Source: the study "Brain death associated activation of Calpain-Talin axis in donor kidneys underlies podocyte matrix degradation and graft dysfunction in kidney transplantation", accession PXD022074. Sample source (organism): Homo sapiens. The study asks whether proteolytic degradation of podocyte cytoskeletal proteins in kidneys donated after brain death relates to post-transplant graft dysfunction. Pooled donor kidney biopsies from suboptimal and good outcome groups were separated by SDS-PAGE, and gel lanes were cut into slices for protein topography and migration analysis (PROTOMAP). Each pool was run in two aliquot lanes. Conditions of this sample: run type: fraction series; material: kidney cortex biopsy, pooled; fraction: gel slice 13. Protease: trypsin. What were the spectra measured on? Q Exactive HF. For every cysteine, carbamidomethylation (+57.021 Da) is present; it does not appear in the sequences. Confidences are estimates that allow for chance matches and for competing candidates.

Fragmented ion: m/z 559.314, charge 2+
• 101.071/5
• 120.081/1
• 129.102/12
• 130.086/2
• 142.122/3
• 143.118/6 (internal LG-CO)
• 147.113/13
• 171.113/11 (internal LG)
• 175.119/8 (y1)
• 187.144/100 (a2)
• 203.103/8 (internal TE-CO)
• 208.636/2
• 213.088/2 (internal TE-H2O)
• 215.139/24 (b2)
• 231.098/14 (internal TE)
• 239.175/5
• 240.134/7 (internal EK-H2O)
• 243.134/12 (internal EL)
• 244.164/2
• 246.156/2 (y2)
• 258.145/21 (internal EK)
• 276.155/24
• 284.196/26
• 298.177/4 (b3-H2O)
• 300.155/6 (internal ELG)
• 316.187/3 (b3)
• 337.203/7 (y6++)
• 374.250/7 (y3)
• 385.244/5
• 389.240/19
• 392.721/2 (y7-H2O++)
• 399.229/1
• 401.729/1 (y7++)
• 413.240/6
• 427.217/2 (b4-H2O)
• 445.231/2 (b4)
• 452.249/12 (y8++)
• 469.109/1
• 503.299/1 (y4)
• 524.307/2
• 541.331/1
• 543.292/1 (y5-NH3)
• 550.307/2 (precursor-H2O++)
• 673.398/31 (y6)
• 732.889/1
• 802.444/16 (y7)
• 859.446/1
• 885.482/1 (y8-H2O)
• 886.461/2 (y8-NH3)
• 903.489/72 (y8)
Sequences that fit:
1) TITELGEKAR | firm, 99%
Modified residues: none
Molecular formula: C47H84N14O17
Calculated monoisotopic mass: 1116.6139 Da
Explained intensity: 74%
Bond coverage: 7 of 9
From protein: Dihydrolipoyllysine-residue succinyltransferase component of 2-oxoglutarate dehydrogenase complex, mitochondrial (DLST, P36957)
Position in protein: 346-355
Organism: Homo sapiens
Precursor neutral mass: 1116.613 Da